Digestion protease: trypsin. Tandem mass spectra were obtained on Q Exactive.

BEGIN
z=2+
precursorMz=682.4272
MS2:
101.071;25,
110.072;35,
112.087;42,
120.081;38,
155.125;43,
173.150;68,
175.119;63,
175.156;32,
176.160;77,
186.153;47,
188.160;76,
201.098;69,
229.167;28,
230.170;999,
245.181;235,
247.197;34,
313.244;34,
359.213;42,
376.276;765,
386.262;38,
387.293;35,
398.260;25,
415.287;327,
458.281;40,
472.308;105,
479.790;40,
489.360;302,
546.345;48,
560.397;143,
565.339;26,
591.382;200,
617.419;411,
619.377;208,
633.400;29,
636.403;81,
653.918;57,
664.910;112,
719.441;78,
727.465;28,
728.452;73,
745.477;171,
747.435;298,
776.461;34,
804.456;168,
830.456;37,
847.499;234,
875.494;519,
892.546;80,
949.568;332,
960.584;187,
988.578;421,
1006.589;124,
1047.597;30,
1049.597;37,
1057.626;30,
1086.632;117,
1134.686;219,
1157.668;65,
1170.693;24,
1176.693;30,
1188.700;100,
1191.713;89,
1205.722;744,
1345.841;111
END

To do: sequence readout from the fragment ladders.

Charge 2+ and m/z 682.4272 put the neutral mass of the precursor at 1362.840 Da.

y ladder (C-terminus first), start = water + proton (19.018):
y1 376.276: +357.258 = K(+229.16)
y2 489.360: +113.084 = L/I
y3 560.397: +71.037 = A
y4 617.419: +57.022 = G
y5 745.477: +128.058 = Q
y6 892.546: +147.069 = F
y7 949.568: +57.022 = G
Step from the final y ion to the whole peptide (MH+): 414.28 = maybe G + K(+229.16); order not shown

b series, N-terminal residue first, counted from a proton (1.007):
b2 415.287: +414.280 = maybe G + K(+229.16); order not shown
b3 472.308: +57.021 = G
b4 619.377: +147.069 = F
b5 747.435: +128.058 = Q
b6 804.456: +57.021 = G
b7 875.494: +71.038 = A
b8 988.578: +113.084 = L/I
Delta mass, final b ion to full peptide (MH+ minus water): 357.26 = K(+229.16)

Combined: [414.280 Da]GFQGALK(+229.16). These steps give only the mass of each gap. Each L may be isoleucine.

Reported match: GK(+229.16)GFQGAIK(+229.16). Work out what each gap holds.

414.280: GK(+229.16), 414.279 by calculation
Total: 1362.839 Da calculated, 1362.840 Da from the precursor.

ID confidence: near certain
Annotation: 101.071 (immonium Q), 120.081 (immonium F), 230.170 (whole tag), 376.276 (y1), 387.293 (a2), 398.260 (b2-NH3), 415.287 (b2), 472.308 (b3), 489.360 (y2), 560.397 (y3), 591.382 (a4), 617.419 (y4), 619.377 (b4), 653.918 (y8++), 719.441 (a5), 728.452 (y5-NH3), 745.477 (y5), 747.435 (b5), 776.461 (a6), 804.456 (b6), 847.499 (a7), 875.494 (b7), 892.546 (y6), 949.568 (y7), 960.584 (a8), 988.578 (b8)